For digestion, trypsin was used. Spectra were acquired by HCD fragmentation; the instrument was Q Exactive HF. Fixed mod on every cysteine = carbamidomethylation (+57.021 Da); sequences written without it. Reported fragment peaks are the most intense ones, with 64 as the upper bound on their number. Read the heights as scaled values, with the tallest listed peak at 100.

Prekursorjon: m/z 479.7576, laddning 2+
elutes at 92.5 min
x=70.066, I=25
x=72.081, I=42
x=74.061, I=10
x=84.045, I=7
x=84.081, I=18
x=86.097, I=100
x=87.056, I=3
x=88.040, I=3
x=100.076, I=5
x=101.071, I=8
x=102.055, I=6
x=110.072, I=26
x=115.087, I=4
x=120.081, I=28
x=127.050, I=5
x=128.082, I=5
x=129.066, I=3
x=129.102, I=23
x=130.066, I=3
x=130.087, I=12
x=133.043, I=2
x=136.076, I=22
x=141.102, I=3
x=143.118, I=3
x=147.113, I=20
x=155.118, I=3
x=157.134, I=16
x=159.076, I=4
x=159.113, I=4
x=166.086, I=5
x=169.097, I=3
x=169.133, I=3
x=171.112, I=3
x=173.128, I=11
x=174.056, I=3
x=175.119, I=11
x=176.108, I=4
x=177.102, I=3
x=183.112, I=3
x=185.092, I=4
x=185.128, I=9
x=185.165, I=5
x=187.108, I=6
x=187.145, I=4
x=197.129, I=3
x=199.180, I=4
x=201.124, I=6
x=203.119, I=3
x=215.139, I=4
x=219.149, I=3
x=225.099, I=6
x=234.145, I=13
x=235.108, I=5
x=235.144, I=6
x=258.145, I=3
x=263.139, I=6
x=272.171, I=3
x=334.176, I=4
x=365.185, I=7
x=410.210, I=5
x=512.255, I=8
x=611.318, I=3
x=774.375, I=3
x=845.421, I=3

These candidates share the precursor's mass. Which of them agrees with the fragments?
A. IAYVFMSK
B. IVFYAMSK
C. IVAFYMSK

Answer: A
Matching b and y ions: 8 for A, 4 for B and 4 for C.

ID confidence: very strong, 99%
Matched peaks: y1 (147.113) | y2 (234.145) | y3 (365.185) | y4 (512.255) | y5 (611.318) | y6 (774.375) | y7 (845.421) | b2 (185.128) | y1-H2O (129.102) | y1-NH3 (130.087) | a2 (157.134) | int(AY) (235.108) | int(YV-CO) (235.144) | int(YV) (263.139) | int(AYV) (334.176) | int(YVF) (410.210) | imm. V (72.081) | imm. K-NH3 (84.081) | imm. L/I (86.097) | imm. F (120.081) | imm. Y (136.076)